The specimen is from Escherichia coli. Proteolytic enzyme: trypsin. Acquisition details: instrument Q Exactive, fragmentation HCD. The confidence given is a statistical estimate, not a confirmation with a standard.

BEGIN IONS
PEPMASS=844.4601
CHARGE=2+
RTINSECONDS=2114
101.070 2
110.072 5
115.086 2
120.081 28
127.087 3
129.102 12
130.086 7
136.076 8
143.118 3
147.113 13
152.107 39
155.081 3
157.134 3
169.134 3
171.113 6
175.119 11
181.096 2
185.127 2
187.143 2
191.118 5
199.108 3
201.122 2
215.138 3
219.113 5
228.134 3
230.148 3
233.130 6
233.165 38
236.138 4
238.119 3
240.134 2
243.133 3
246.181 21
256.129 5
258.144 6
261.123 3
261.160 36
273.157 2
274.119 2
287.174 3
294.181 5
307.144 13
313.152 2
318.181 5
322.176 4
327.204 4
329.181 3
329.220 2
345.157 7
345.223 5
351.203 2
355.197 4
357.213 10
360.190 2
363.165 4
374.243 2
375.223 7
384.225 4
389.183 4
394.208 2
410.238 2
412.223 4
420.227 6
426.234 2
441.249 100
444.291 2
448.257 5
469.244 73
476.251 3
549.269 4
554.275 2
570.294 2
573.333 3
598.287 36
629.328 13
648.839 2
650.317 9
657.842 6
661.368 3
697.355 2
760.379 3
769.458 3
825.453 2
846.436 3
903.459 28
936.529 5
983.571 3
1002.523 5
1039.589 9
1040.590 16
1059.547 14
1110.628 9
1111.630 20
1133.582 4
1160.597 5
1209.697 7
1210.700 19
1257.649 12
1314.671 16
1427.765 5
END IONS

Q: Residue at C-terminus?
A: It is lysine (K).

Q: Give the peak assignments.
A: 147.113 -> y1, 307.144 -> y2, 420.227 -> y3, 549.269 -> y4, 650.317 -> y5, 846.436 -> y6, 903.459 -> y7, 1002.523 -> y8, 1059.547 -> y9, 1160.597 -> y10, 1257.649 -> y11, 629.328 -> y11++, 1314.671 -> y12, 657.842 -> y12++, 1427.765 -> y13, 261.160 -> b2, 374.243 -> b3, 129.102 -> y1-H2O, 130.086 -> y1-NH3, 648.839 -> y12-H2O++, 233.165 -> a2, 238.119 -> int GPT-H2O, 240.134 -> int TGV-H2O, 256.129 -> int GPT, 258.144 -> int TGV, 313.152 -> int GPTG, 318.181 -> int FLG, 355.197 -> int GK[+68.0262]T, 410.238 -> int GVGK[+68.0262], 120.081 -> imm. F

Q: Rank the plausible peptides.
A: LFLGPTGVGK[+68.0262]TELC[+57.0215]K (prob. 90%)

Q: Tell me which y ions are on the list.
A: y1, y2, y3, y4, y5, y6, y7, y8, y9, y10, y11, y12 and y13.

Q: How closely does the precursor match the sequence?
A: The calculated m/z is 844.4580, so the error is +2.5 ppm.

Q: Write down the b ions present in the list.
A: b2 and b3.

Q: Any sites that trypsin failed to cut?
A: No missed sites.